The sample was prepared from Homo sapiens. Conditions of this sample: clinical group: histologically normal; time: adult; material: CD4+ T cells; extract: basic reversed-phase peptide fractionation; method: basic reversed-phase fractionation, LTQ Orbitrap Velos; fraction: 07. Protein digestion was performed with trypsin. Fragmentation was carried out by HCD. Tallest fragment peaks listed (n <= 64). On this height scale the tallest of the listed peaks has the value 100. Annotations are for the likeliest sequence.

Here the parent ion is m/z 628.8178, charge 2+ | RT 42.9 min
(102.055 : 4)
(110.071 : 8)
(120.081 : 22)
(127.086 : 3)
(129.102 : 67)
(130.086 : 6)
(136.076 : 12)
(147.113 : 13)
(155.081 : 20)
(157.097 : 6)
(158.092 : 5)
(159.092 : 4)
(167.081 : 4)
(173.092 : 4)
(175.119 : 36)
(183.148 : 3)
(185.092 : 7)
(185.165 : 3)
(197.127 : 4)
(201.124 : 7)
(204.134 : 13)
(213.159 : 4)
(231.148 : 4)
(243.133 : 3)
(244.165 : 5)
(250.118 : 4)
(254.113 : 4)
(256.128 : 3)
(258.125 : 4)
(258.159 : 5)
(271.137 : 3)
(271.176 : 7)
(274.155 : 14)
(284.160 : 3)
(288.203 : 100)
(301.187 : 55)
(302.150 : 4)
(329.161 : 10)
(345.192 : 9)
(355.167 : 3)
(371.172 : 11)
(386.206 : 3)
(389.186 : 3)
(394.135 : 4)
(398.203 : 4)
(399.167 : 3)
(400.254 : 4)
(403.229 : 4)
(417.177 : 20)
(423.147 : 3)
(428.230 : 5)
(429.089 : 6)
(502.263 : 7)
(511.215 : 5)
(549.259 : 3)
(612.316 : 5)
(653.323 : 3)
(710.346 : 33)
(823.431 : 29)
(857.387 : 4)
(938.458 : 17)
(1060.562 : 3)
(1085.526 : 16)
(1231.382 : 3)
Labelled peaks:
m/z 288.203: y(2)
m/z 175.119: y(1)
m/z 710.346: y(6)
m/z 823.431: y(7)
m/z 120.081: immonium F
m/z 417.177: b(3)-17
m/z 938.458: y(8)
m/z 1085.526: y(9)
m/z 136.076: immonium Y
m/z 271.176: y(2)-17
m/z 158.092: y(1)-17
m/z 403.229: y(3)
m/z 302.150: b(2)-17
m/z 386.206: y(3)-17
m/z 653.323: y(5)
Top hit: (+43.01)-KFDLGSYDIR (firm, 99%)
Molecular formula: C56H85N15O18
Calculated mass: 1255.6197 Da
Precursor error: +1.1 ppm
Protein match: Endoplasmic reticulum aminopeptidase 2 (ERAP2, Q6P179)
Protein's organism: Homo sapiens
Residues the ladder does not order: S6-Y7